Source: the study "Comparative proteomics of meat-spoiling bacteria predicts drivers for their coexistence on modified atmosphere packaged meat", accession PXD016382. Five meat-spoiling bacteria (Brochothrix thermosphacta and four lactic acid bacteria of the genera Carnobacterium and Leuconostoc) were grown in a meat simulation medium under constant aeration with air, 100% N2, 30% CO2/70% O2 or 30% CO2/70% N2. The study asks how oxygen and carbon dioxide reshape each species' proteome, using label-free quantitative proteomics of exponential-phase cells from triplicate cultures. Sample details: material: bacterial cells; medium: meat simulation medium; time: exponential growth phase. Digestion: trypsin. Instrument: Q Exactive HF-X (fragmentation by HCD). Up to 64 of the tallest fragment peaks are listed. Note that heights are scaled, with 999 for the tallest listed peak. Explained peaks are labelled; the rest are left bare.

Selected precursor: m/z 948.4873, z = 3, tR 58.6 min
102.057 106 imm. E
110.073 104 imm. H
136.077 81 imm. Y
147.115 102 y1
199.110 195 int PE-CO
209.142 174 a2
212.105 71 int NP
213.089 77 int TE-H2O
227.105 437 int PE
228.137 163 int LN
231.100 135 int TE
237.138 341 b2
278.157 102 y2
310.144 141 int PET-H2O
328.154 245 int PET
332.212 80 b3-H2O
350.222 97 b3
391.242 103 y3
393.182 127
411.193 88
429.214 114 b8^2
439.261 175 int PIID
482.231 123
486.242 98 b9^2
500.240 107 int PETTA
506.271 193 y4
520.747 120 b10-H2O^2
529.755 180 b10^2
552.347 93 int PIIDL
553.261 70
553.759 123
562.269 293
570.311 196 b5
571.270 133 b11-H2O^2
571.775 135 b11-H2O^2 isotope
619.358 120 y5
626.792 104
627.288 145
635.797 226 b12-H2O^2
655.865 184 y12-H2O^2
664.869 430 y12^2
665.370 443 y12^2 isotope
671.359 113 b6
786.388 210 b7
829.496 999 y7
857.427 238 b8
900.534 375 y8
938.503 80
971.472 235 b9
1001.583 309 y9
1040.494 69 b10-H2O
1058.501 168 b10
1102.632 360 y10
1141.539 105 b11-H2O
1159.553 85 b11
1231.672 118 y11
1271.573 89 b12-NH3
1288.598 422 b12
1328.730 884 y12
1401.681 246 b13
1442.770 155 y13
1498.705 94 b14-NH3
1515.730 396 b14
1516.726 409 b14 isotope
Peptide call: HVLGYTDANSTELNPETTAPIIDLMK, 99%
Theoretical neutral mass: 2842.4059 Da | Precursor error: +12.0 ppm | Bonds covered: 22 of 25 | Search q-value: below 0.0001 | From protein: CTP synthase (pyrG, A0AB35G1U6) | Protein's organism: Leuconostoc gelidum